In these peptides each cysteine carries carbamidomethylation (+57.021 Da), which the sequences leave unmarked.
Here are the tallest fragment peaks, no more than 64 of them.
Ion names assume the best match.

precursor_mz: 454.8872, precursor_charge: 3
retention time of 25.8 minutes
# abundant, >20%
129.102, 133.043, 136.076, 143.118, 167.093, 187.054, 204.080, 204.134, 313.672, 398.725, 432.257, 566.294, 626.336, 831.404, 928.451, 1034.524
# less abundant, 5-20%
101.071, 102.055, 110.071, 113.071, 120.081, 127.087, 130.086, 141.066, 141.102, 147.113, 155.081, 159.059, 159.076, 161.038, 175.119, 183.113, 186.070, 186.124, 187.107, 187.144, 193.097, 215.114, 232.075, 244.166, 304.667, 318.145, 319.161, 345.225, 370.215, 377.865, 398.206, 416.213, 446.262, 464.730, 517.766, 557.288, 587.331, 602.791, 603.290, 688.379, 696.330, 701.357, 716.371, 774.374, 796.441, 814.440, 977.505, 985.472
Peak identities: y1 +K 147.113; y2 +G 204.134; y3 +N(deam) 319.161; y4 +P 416.213; y6 +RE 701.357; y7 +I 814.440; y8 +Y 977.505; y9 +G 1034.524; y9++ 517.766; y10++ +P 566.294; y10+++ 377.865; b2 +CA 232.075; y1-H2O 129.102; y1-NH3 130.086; y2-H2O 186.124; y2-NH3 187.107; y4-H2O 398.206; y10-H2O++ 557.288; a1 133.043; a2 204.080; int(PGY) 318.145; int(PGYIR) 587.331; int(PGYIRE) 716.371; imm E 102.055; imm Y 136.076
What it could be:
1. CAPGYIREPN(deam)GK (confidence 0.99)
Monoisotopic mass: 1361.6398 Da; Explained intensity: 47%; Source protein: Low-density lipoprotein receptor-related protein 2 (LRP2, F6ZGI6); Location: 3184-3195; Organism: Equus caballus; Precursor neutral mass: 1361.640 Da; Order not fixed by the main ion series: C1-A2, R7-E8

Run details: Taxon: Equus caballus. Sample details: material: embryo (conceptus). The proteins were cleaved with trypsin. MS/MS on Q Exactive HF, fragmentation by HCD.